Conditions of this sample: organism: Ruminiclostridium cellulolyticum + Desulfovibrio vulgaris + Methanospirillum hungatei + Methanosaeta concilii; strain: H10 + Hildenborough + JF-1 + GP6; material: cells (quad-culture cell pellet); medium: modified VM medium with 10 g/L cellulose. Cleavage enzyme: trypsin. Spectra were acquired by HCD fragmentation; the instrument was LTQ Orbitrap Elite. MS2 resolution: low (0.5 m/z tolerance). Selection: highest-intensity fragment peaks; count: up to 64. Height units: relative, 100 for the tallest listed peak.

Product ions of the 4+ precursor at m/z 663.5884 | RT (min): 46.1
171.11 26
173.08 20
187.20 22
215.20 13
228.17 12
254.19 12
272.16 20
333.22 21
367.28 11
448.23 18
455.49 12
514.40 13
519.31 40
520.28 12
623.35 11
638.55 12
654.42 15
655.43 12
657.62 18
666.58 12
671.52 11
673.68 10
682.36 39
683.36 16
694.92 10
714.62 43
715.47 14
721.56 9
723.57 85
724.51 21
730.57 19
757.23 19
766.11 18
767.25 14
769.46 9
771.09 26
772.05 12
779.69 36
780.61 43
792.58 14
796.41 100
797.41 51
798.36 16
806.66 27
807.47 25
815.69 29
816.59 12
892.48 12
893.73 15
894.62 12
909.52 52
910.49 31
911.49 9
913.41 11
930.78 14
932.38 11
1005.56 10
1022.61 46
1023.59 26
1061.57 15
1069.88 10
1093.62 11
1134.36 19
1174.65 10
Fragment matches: 333.22 y3, 448.23 y4, 519.31 y5, 682.36 y6, 796.41 y7, 909.52 y8, 455.49 y8²⁺, 1022.61 y9, 1093.62 y10, 930.78 y17²⁺, 1069.88 y19²⁺, 1134.36 y20²⁺, 171.11 b2, 272.16 b3, 514.40 b5, 792.58 b7, 666.58 b12²⁺, 723.57 b13²⁺, 779.69 b14²⁺, 815.69 b15²⁺, 892.48 y8-NH3, 1005.56 y9-NH3, 254.19 b3-H2O, 367.28 b4-H2O, 714.62 b13-H2O²⁺, 771.09 b14-H2O²⁺, 806.66 b15-H2O²⁺, 520.28 y5 M+1, 683.36 y6 M+1, 797.41 y7 M+1, 910.49 y8 M+1, 1023.59 y9 M+1
Peptide matches:
1) VATIEYDPNRTANIALLNYADGEK (confidence 0.99)
Formula: C116H183N31O40
Calculated mass: 2650.3239 Da
Error: +0.2 ppm
Share of listed intensity explained: 65%
Bonds covered: 15 of 23